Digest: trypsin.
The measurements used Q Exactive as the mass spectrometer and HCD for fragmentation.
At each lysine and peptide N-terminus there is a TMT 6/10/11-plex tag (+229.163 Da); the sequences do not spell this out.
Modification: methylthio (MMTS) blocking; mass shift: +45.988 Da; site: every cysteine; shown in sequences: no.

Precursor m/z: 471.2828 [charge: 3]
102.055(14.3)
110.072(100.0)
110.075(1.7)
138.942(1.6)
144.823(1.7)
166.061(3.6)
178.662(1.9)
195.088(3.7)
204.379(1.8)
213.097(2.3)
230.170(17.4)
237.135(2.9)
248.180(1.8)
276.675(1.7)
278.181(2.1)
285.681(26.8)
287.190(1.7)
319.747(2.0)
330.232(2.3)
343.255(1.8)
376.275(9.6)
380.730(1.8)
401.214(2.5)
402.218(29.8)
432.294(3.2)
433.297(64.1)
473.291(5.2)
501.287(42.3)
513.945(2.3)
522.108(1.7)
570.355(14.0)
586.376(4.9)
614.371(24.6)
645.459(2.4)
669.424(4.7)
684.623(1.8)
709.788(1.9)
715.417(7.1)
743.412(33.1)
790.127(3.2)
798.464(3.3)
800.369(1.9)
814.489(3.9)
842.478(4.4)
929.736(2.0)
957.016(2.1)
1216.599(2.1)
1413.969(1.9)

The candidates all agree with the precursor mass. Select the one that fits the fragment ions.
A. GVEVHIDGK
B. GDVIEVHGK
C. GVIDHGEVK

Selected: B, GDVIEVHGK.

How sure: confident, 99%
Fragment ions: E immonium (102.06), H immonium (110.07), int(HG) (195.09), cleaved tag (230.17), int(VH) (237.14), y3 2+ (285.68), b1 (287.19), y1 (376.28), b2 (402.22), y2 (433.30), a3 (473.29), b3 (501.29), y3 (570.36), a4 (586.38), b4 (614.37), y4 (669.42), a5 (715.42), b5 (743.41), y5 (798.46), a6 (814.49), b6 (842.48)